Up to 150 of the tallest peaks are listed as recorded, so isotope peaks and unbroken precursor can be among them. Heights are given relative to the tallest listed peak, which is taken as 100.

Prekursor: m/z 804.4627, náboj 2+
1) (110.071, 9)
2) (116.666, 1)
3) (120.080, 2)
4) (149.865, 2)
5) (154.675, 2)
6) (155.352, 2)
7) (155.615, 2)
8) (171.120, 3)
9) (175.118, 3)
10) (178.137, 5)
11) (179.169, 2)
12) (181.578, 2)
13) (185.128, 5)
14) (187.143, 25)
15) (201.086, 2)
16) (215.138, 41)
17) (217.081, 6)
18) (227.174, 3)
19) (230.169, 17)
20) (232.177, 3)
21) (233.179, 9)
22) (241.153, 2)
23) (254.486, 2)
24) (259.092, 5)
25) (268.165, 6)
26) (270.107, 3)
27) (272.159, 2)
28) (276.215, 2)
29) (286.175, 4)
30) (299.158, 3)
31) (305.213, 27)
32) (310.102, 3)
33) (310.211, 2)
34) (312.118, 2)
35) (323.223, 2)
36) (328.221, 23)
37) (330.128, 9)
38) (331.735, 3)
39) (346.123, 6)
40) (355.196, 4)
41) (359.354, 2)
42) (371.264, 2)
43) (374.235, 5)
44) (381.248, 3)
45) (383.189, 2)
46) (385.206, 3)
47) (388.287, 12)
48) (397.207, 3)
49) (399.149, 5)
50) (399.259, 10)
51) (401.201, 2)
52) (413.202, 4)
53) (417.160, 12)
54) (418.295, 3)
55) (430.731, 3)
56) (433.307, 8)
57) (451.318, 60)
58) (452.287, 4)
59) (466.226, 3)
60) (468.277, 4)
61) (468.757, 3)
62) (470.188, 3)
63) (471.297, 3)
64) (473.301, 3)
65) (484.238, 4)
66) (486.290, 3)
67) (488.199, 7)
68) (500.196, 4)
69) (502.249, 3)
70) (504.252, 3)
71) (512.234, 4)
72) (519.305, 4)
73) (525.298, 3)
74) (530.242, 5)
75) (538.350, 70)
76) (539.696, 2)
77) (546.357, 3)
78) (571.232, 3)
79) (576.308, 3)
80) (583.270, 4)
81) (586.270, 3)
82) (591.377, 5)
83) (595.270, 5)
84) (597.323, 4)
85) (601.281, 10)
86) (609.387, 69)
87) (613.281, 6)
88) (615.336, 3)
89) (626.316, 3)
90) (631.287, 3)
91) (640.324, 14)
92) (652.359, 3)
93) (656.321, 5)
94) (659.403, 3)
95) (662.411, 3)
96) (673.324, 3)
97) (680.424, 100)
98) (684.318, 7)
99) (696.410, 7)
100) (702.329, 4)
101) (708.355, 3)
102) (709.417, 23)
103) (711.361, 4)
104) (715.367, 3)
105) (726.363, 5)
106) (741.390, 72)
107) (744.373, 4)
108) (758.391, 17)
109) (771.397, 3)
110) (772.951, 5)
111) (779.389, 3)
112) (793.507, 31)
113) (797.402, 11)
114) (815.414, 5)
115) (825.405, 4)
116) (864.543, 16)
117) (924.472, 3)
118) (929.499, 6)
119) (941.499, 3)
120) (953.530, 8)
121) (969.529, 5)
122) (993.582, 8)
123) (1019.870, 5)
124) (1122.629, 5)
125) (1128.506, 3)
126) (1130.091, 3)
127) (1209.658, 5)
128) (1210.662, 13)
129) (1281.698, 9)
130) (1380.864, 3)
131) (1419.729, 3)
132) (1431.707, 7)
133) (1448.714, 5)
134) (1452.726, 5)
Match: TLLASEEAIAASK[TMTpro]
Match confidence: firm, 99%
Modified residues: a TMTpro tag on K13
Explained intensity: 55%
Bonds covered: 11 of 12
Protein match: Myomesin-1 (Myom1, Q62234)
Species: Mus musculus
Stretches of unproven order: T1-L2
Interpreted peaks: 185.128 is internal-LA | 187.143 is a2 | 201.086 is internal-EA | 215.138 is b2 | 217.081 is internal-SE | 227.174 is internal-LL | 259.092 is internal-EE | 272.159 is internal-LAS | 305.213 is cleaved tag | 310.211 is b3-H2O | 312.118 is internal-EEA-H2O | 328.221 is b3 | 330.128 is internal-EEA | 346.123 is internal-SEE | 371.264 is a4 | 381.248 is b4-H2O | 385.206 is internal-EAIA | 399.259 is b4 | 401.201 is internal-LASE | 417.160 is internal-ASEE | 433.307 is y1-H2O | 451.318 is y1 | 468.277 is b5-H2O | 486.290 is b5 | 538.350 is y2 | 591.377 is y3-H2O | 597.323 is b6-H2O | 609.387 is y3 | 615.336 is b6 | 662.411 is y4-H2O | 680.424 is y4 | 726.363 is b7-H2O | 744.373 is b7 | 793.507 is y5 | 797.402 is b8-H2O | 815.414 is b8 | 864.543 is y6 | 993.582 is y7 | 1122.629 is y8 | 1209.658 is y9

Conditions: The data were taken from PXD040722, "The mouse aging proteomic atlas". The sample material stems from Mus musculus. Sample details: strain: C57BL/6J; genotype: wild type; mixed in run: ages 6, 15, 24 and 30 months. Proteolysis was carried out with trypsin. Recorded on Orbitrap Fusion Lumos.